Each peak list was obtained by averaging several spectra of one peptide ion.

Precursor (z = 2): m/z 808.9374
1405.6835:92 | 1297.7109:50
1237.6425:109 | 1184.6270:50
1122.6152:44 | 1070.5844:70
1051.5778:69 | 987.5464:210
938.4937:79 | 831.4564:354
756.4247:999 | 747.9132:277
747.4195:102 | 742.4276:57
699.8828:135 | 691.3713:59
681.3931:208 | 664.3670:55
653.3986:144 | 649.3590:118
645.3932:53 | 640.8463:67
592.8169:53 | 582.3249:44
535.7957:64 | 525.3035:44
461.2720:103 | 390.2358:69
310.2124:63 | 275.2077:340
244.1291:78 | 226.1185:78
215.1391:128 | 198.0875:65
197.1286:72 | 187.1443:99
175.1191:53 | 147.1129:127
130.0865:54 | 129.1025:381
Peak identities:
- y1-H2O, 129.1025
- y1-NH3, 130.0865
- y1, 147.1129
- a2, 187.1443
- b2-H2O, 197.1286
- b2, 215.1391
- DK internal, 244.1291
- y2, 275.2077
- b3-H2O, 310.2124
- y3, 390.2358
- y4, 461.2720
- y6, 645.3932
- y7-H2O, 756.4247
- y8, 831.4564
- y10, 987.5464
Match: ITLNM(cam)GVGEAIADKK - 99%
Modifications: carbamidomethylation on M5; Formula: C69H121N19O23S; Calculated monoisotopic mass: 1615.8603 Da; Share of listed intensity explained: 59%; Cleavages seen: 8 of 14; From protein: Large ribosomal subunit protein uL5 (rplE, P62399); Position in protein: 34-48; Taxon: Escherichia coli; Order not shown by the fragments: I1-T2, L3-M5, G6-V7, G8-E9, A10-I11

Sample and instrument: The sample is from Escherichia coli. The spectra were recorded with HCD fragmentation.